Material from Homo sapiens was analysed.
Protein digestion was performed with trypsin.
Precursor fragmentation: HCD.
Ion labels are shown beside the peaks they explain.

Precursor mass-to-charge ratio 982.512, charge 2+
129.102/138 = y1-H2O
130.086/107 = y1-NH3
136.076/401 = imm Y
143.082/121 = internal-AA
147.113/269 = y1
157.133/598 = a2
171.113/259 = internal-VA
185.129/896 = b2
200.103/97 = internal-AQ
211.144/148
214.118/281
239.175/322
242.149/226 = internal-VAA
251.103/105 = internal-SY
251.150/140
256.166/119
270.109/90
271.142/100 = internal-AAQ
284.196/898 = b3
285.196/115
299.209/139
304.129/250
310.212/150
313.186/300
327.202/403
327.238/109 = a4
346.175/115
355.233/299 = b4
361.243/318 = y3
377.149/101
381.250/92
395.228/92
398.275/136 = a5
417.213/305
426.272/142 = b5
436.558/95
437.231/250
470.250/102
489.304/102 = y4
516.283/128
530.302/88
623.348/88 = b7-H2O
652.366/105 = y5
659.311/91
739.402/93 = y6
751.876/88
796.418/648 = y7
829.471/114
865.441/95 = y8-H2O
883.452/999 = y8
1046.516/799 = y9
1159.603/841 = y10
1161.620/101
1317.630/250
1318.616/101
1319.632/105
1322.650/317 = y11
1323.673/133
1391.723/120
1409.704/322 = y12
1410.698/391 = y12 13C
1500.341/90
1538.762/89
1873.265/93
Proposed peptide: ALVAAQSYLYSGSYQTIK selected as M+1, 0.90
Modifications: none | Theoretical neutral mass: 1962.0098 Da | Matched intensity: 66% | Protein: E3 ubiquitin-protein ligase TRAF7 (TRAF7, Q6Q0C0) | Location: 525-542 | Taxon: Homo sapiens | Neutral mass: 1963.009 Da (M+1 peak) | Residues the ladder does not order: A1-L2, T16-I17